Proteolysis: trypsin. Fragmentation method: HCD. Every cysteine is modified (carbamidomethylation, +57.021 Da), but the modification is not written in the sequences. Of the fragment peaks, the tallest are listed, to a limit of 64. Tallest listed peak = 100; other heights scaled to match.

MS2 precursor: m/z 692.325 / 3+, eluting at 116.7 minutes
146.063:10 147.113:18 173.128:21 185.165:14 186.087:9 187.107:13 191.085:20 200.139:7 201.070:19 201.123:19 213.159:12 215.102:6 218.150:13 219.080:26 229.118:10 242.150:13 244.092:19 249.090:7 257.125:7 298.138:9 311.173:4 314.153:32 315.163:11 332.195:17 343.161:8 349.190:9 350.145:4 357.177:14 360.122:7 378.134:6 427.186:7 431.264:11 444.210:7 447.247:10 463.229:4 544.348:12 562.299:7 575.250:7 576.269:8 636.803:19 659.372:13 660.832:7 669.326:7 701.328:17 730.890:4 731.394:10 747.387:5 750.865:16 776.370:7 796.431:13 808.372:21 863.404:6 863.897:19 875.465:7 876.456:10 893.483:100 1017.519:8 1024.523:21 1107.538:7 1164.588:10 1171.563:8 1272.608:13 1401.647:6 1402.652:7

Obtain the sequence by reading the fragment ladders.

The precursor at m/z 692.325 with charge 3+ has a neutral mass of 2073.953 Da.

y series read C-terminus first; origin at water plus a proton (19.018):
y1 147.113: +128.095 = K
y2 218.150: +71.037 = A
y3 332.195: +114.045 = N
y4 431.264: +99.069 = V
y5 544.348: +113.084 = L/I
y6 659.372: +115.024 = D
y7 796.431: +137.059 = H
y8 893.483: +97.052 = P
y9 1024.523: +131.040 = M
y10 1171.563: +147.040 = M(+15.99)
y11 1272.608: +101.045 = T
y12 1401.647: +129.039 = E
What remains between the final y ion and the whole peptide (MH+)? 673.31 = a gap, not read here

b series | from N-terminus | start H+ (1.007):
b2 219.080: +218.073 = a gap that could be A + M(+15.99), or M + S
b(n) 575.250: +356.170 = a gap, not read here

The complement of y 1401.647 lies 99.07 from b 575.250: V

These singly charged ions give only part of the sequence: [218.073][356.170]VETM[Oxidation]MPHDLVNAK. Any L could be I.

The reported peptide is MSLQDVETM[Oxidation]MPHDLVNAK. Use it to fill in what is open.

The gap of 218.073 is MS, calculated 218.073.
The gap of 356.170 is LQD, calculated 356.170.
Peptide mass: 2073.953 Da (calculated).

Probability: 0.95
Marked peaks:
- y1, 147.113
- internal-LV-CO, 185.165
- internal-NA, 186.087
- internal-DV-CO, 187.107
- a2, 191.085
- y2-H2O, 200.139
- b2-H2O, 201.070
- y2-NH3, 201.123
- internal-LV, 213.159
- internal-DV, 215.102
- y2, 218.150
- b2, 219.080
- internal-VE, 229.118
- internal-LQ, 242.150
- internal-QD, 244.092
- internal-TM[Oxidation], 249.090
- b3-H2O, 314.153
- y3-NH3, 315.163
- y3, 332.195
- internal-QDV, 343.161
- internal-PHD, 350.145
- internal-LQD, 357.177
- internal-ETM[Oxidation]-H2O, 360.122
- internal-ETM[Oxidation], 378.134
- y4, 431.264
- internal-SLQD, 444.210
- y8 2+, 447.247
- internal-PHDL, 463.229
- y5, 544.348
- internal-PHDLV, 562.299
- b5, 575.250
- y11 2+, 636.803
- y6, 659.372
- y12-CH4SO 2+, 669.326
- y12 2+, 701.328
- y13 2+, 750.865
- y7, 796.431
- y14 2+, 808.372
- y15-H2O 2+, 863.404
- y15-NH3 2+, 863.897
- y8-NH3, 876.456
- y8, 893.483
- y9, 1024.523
- y10, 1171.563
- y11, 1272.608
- y12, 1401.647
- y12 isotope, 1402.652